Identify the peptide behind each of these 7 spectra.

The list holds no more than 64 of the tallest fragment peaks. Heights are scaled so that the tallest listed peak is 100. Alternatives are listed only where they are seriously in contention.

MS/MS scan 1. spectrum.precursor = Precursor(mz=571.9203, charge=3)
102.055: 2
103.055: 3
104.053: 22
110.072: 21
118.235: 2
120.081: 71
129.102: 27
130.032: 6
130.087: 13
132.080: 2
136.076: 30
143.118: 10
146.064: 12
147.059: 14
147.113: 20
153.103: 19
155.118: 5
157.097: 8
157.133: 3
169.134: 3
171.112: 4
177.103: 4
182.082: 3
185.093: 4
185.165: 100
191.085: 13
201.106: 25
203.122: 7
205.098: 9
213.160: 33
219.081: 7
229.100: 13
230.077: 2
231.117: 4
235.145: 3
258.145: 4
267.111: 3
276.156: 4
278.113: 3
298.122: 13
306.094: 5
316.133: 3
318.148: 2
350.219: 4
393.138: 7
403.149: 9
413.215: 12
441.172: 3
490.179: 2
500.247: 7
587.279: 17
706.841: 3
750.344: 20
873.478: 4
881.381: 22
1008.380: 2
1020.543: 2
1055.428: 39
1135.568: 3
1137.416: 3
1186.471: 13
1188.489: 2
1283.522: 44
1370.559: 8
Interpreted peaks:
mz,ion
102.06,Imm-E
104.05,Imm-M
110.07,Imm-H
129.10,y(1)-H2O
130.09,y(1)-NH3
136.08,Imm-Y
147.11,y(1)
157.10,int. SP-CO
185.09,int. SP
185.17,a(2)
191.09,int. MS-CO
201.11,int. PM-CO
203.12,int. VM-CO
213.16,b(2)
219.08,int. MS
229.10,int. PM
231.12,int. VM
258.15,y(2)-H2O
267.11,int. HE
276.16,y(2)
298.12,int. MSP-H2O
306.09,int. MC[+71.0371]
316.13,int. MSP
318.15,int. VMS
403.15,int. PMC[+71.0371]
413.22,y(3)
441.17,int. SSHE
490.18,int. SPMC[+71.0371]
500.25,y(4)
587.28,y(5)
750.34,y(6)
881.38,y(7)
1055.43,y(8)
1186.47,y(9)
1283.52,y(10)
1370.56,y(11)
Proposed sequence: IVMSPMC[+71.0371]MYSSHEK
Estimated confidence: fairly high
From protein: NADPH dehydrogenase (namA, P54550)

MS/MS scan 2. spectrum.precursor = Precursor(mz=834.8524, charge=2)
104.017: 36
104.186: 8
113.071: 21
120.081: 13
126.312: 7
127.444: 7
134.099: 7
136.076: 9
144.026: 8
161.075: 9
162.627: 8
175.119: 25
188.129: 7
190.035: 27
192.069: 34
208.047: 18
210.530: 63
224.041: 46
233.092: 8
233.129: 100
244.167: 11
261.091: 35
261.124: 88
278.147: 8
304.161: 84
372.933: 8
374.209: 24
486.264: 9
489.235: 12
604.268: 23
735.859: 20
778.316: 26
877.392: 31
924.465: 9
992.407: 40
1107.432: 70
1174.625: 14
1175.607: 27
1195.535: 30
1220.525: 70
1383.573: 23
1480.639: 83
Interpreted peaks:
mz,ion
136.08,Imm-Y
161.08,a(2)
175.12,y(1)
233.13,int. PY-CO
261.12,int. PY
304.16,y(2)
374.21,int. PYL
489.24,int. PYLD
604.27,y(5)
778.32,y(6)
877.39,y(7)
992.41,y(8)
1107.43,y(9)
1220.53,y(10)
1383.57,y(11)
1480.64,y(12)
Proposed sequence: GMPYLDDVC[+71.0371]NADER
Estimated confidence: fairly high
From protein: Uncharacterized oxidoreductase YfiI (yfiI, P94437)

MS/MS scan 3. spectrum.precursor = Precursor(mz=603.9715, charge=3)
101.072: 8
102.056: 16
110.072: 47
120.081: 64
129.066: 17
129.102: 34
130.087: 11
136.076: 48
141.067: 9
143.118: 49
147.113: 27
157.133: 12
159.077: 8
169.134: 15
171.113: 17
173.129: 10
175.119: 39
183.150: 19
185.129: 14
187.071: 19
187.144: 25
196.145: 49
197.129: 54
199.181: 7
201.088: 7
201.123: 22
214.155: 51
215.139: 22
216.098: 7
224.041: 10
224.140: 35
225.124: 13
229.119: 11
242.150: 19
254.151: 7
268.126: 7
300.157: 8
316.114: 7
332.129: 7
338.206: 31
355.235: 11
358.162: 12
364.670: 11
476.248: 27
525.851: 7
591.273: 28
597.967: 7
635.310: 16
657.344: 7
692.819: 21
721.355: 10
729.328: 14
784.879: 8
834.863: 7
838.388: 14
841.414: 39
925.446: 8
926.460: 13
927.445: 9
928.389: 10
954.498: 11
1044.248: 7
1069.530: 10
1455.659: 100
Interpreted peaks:
mz,ion
101.07,a(1)
102.06,Imm-E
110.07,Imm-H
157.13,int. LA-CO
159.08,int. AD-CO
175.12,y(1)
185.13,int. LA
187.07,int. AD
201.09,int. AE
201.12,int. DL-CO
214.16,a(2)
224.14,b(2)-H2O
225.12,b(2)-NH3
229.12,int. DL
242.15,b(2)
300.16,int. LAD
316.11,int. DAE
338.21,b(3)-NH3
355.24,b(3)
358.16,int. EDL
364.67,y(6)(2+)
476.25,y(4)
591.27,y(5)
597.97,precursor-H2O(3+)
635.31,y(11)(2+)
692.82,y(12)(2+)
784.88,y(14)(2+)
838.39,b(8)-H2O
841.41,y(7)
954.50,y(8)
1069.53,y(9)
1455.66,y(13)
Proposed sequence: QLLADAEDLLHDTAER
Estimated confidence: high
Modified residues: none
Precursor mass error: +1.2 ppm
From protein: Response regulator aspartate phosphatase J (rapJ, O34327)
Order not fixed by the main ion series: Q1-L2, A6-E7, T13-E15

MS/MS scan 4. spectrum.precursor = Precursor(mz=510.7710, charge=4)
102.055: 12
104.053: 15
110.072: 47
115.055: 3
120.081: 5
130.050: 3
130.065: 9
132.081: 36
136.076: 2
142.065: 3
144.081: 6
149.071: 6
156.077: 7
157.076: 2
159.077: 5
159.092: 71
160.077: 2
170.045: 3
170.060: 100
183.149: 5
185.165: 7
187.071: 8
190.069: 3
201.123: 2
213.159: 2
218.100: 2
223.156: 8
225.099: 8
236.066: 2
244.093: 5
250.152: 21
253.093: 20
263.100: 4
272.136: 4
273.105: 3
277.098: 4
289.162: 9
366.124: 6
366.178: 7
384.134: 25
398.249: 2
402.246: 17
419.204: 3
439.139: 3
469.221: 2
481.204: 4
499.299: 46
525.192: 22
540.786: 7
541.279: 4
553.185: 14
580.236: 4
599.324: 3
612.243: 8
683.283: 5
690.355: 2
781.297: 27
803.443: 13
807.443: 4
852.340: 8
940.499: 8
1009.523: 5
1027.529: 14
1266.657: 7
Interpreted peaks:
mz,ion
102.06,Imm-E
110.07,Imm-H
120.08,Imm-F
144.08,b(2)-NH3(2+)
250.15,y(4)(2+)
272.14,y(2)-NH3
289.16,y(2)
402.25,y(3)
419.20,b(3)
499.30,y(4)
540.79,b(10)-H2O(2+)
541.28,b(10)-NH3(2+)
599.32,b(11)(2+)
690.36,b(6)
803.44,b(7)
940.50,b(8)
1009.52,b(9)-H2O
1027.53,b(9)
1266.66,b(12)-H2O
Proposed sequence: RFDLSALHSAVSAGEPLNR
Estimated confidence: high
Modified residues: none
Precursor mass error: +0.0 ppm
From protein: Uncharacterized acyl--CoA ligase YtcI (ytcI, C0SPB0)
Order not fixed by the main ion series: R1-D3, L4-A6, A10-V11, S12-E15, N18-R19

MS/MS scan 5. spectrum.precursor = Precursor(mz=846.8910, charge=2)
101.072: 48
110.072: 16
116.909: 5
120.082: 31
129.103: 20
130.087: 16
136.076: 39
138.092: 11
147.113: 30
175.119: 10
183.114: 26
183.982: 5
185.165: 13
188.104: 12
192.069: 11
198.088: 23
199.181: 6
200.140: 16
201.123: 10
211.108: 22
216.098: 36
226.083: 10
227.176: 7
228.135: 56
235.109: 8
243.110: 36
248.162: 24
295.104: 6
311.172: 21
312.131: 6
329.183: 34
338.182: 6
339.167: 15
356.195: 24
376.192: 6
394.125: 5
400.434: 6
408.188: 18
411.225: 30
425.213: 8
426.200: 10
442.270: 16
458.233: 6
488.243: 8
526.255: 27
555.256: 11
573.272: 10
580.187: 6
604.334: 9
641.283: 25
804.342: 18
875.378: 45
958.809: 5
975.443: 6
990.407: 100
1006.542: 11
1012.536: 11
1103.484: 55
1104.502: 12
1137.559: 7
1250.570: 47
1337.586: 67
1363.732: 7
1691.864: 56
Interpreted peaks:
mz,ion
101.07,Imm-Q
120.08,Imm-F
129.10,y(1)-H2O
130.09,y(1)-NH3
136.08,Imm-Y
147.11,y(1)
188.10,int. QS-CO
198.09,int. QS-H2O
200.14,a(2)
211.11,b(2)-NH3
216.10,int. QS
228.14,b(2)
235.11,int. SF
243.11,int. NQ
248.16,y(2)
338.18,b(3)-H2O
339.17,b(3)-NH3
356.20,b(3)
394.13,int. YDD
411.23,y(3)
425.21,b(4)-H2O
426.20,b(4)-NH3
526.26,y(4)
573.27,b(5)-NH3
641.28,y(5)
804.34,y(6)
875.38,y(7)
990.41,y(8)
1103.48,y(9)
1250.57,y(10)
1337.59,y(11)
Proposed sequence: LNQSFLDAYDDYTK
Estimated confidence: high
Modified residues: none
Precursor mass error: -0.3 ppm
From protein: DNA methyltransferase A (dnmA, O31504)
Order not fixed by the main ion series: L1-N2

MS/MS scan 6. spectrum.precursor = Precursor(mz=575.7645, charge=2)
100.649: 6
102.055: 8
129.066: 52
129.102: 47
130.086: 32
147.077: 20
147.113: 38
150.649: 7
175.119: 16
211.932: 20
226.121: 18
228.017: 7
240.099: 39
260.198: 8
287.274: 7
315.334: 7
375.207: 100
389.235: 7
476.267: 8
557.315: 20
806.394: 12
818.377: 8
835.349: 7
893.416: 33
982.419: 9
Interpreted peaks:
mz,ion
102.06,a(1)
129.10,y(1)-H2O
130.09,y(1)-NH3
147.11,y(1)
240.10,b(2)-H2O
260.20,y(2)
389.24,y(3)
476.27,y(4)
806.39,y(7)
893.42,y(8)
Proposed sequence: EQSSENSEIK
Estimated confidence: high
Modified residues: none
Precursor mass error: -0.4 ppm
From protein: Maltose-6'-phosphate glucosidase (glvA, P54716)
Order not fixed by the main ion series: E1-Q2, S4-N6

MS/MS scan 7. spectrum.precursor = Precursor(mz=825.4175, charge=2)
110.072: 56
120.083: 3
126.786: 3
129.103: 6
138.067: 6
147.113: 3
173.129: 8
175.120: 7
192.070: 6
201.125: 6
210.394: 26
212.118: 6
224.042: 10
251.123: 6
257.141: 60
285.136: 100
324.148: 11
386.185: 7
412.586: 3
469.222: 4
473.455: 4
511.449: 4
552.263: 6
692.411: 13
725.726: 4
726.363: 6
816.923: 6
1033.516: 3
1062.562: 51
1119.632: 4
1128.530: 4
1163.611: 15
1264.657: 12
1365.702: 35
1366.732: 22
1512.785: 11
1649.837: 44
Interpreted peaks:
mz,ion
110.07,Imm-H
120.08,Imm-F
175.12,y(1)
257.14,a(2)
285.14,b(2)
386.19,b(3)
469.22,b(4)-H2O
692.41,y(5)
1062.56,y(9)
1163.61,y(10)
1264.66,y(11)
1365.70,y(12)
1512.79,y(13)
1649.84,precursor
Proposed sequence: HFTTTPTGDILYQR
Estimated confidence: high
Modified residues: none
Precursor mass error: -0.3 ppm
From protein: HTH-type transcriptional regulator CysL (cysL, P39647)
Order not fixed by the main ion series: P6-D9, I10-Q13

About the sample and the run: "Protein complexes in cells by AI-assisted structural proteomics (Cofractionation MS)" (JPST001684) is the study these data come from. Sample species: Bacillus subtilis subsp. subtilis str. 168. Digestion: trypsin. Instrument for these spectra: Q Exactive.